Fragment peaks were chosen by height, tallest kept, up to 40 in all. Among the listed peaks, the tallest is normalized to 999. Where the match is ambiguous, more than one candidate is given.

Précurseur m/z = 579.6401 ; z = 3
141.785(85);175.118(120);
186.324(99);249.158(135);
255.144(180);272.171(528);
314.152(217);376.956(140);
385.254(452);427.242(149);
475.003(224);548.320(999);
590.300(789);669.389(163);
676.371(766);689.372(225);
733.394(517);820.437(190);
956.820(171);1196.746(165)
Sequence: LPCIYLVDSGGAYLPR [99%]
Mods: none
Molecular formula: C80H125N19O22S
Precursor error: +1.0 ppm
Bonds covered: 10 of 15
Species: Homo sapiens
Neutral mass: 1735.898 Da
Peaks accounted for:
- y1, 175.118
- y2, 272.171
- y3, 385.254
- y4, 548.320
- y6, 676.371
- y7, 733.394
- y8, 820.437
- b3, 314.152
- b4, 427.242
- b5, 590.300
- y2-NH3, 255.144

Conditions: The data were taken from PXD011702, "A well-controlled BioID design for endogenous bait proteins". Origin (species): Homo sapiens. Cleaved with trypsin. The instrument was Q Exactive. Fragment m/z values are singly charged equivalents where a charge could be assigned, and as recorded otherwise.